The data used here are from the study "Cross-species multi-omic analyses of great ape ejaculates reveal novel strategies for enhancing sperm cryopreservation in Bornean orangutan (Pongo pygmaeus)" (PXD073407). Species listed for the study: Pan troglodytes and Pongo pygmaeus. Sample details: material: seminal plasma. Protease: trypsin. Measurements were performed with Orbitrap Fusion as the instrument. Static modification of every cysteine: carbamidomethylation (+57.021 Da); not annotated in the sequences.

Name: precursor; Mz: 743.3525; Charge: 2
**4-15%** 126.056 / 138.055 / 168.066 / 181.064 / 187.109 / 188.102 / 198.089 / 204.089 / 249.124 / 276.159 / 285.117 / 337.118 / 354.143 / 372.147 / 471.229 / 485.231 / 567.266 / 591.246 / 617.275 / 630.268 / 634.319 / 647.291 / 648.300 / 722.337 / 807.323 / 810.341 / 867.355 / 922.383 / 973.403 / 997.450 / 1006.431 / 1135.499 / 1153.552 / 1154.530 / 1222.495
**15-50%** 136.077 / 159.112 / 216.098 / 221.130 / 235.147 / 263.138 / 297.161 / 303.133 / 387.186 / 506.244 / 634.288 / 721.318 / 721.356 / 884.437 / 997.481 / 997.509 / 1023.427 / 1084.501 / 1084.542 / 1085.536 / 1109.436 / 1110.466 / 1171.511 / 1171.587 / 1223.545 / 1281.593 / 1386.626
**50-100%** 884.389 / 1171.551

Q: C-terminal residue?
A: It is lysine (K).

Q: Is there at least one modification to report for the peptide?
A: No, none.

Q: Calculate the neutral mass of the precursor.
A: A neutral mass of 1484.690 Da follows from (m/z − 1.00728) × 2.

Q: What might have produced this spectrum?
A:
1. VSQSSIYSQTEEK | near certain, 99%

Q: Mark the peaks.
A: 136.077 (immonium Y), 159.112 (a2), 187.109 (b2), 276.159 (y2), 297.161 (b3-18), 387.186 (y3-18), 471.229 (b5-18), 506.244 (y4), 617.275 (y5-17), 884.389 (y7), 997.481 (y8), 1084.501 (y9), 1153.552 (y10-18), 1154.530 (y10-17), 1171.551 (y10), 1281.593 (y11-18), 1386.626 (y12)

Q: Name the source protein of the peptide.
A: Semenogelin I isoform a preproprotein (SEMG1, A4K2P2, Pan troglodytes), residues 309 to 321; number of other genes with the same peptide: 1.

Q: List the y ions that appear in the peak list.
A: y2, y4, y7, y8, y9, y10 and y12.